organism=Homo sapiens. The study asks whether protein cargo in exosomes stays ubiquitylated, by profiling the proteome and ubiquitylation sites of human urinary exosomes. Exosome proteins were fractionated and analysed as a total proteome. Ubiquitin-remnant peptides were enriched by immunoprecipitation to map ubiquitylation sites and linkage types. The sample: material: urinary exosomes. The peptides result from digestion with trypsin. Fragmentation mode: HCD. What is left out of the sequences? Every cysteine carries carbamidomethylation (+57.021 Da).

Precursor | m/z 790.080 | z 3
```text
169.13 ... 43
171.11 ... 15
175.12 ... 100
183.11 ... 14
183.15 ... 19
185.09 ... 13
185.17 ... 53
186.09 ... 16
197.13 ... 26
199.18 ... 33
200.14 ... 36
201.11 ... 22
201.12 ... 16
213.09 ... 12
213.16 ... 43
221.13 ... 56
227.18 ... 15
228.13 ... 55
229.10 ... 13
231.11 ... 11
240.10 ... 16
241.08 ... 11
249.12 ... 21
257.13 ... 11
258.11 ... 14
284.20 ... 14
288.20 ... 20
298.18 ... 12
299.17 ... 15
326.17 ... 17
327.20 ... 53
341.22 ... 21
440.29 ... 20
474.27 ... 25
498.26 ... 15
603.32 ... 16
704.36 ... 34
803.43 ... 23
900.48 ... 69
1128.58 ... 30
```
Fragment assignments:
- y1, 175.12
- y4, 474.27
- y5, 603.32
- y6, 704.36
- y7, 803.43
- y8, 900.48
- y10, 1128.58
- b2, 213.16
- b3, 327.20
- b4, 440.29
- a2, 185.17
- internal PV-CO, 169.13
- internal VT-H2O, 183.11
- internal SP, 185.09
- internal NA, 186.09
- internal PV, 197.13
- internal II-CO, 199.18
- internal IN-CO, 200.14
- internal PM-CO, 201.11
- internal VT, 201.12
- internal II, 227.18
- internal IN, 228.13
- internal PM, 229.10
- internal QE-H2O, 240.10
- internal NAA, 257.13
- internal QE, 258.11
- internal PVT, 298.18
- internal INA, 299.17
- internal INI, 341.22
- internal PVTEA, 498.26
Best candidate: VINIINAAQESSPMPVTEALDR
Certainty: 0.90
Monoisotopic mass: 2367.2104 Da
Explained intensity: 82%
Backbone bonds with an ion: 10 of 21
Source protein: High affinity cAMP-specific and IBMX-insensitive 3',5'-cyclic phosphodiesterase 8A (PDE8A, O60658)
Taxon: Homo sapiens
Stretches of unproven order: V1-I2, I5-S12, P13-M14, A19-D21